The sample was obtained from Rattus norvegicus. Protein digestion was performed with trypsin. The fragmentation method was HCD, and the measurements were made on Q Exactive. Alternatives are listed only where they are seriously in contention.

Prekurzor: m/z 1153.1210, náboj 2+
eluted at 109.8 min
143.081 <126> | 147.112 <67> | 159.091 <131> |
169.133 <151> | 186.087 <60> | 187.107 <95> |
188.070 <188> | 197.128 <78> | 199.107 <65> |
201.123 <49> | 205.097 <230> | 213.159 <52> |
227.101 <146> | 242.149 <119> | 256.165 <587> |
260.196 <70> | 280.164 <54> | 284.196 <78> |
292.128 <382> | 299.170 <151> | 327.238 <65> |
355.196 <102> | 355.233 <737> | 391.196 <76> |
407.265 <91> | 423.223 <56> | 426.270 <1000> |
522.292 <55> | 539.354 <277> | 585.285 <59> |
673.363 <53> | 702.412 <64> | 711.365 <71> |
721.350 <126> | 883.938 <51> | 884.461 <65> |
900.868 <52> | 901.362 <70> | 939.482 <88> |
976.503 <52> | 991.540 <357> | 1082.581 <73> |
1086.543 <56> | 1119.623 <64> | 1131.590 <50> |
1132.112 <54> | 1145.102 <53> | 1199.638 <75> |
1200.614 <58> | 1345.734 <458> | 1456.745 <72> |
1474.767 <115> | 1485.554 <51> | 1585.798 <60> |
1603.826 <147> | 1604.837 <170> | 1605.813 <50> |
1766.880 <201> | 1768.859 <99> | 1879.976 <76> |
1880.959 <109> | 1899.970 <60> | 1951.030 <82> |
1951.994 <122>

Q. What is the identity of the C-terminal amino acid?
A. Residue: lysine (K).

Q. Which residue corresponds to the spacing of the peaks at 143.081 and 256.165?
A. Gap 113.084: leucine or isoleucine (L/I), residue mass 113.084.

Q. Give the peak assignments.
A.
147.112  y1
260.196  y2
407.265  y3
522.292  y4
991.540  y9
1119.623  y10
1345.734  y12
673.363  y12++
1474.767  y13
1603.826  y14
1766.880  y15
883.938  y15++
1879.976  y16
1951.030  y17
143.081  b1
256.165  b2
355.233  b3
426.270  b4
539.354  b5
702.412  b6
1456.745  y13-H2O
1585.798  y14-H2O
1880.959  b17-H2O
327.238  a3
199.107  internal-PT
213.159  internal-LV
227.101  internal-EP
284.196  internal-LVA
355.196  internal-PEK
585.285  internal-PTSALD
1604.837  y14 M+1

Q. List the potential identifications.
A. [Carbamyl]-VLVALYEEPEKPTSALDFLK [highly likely]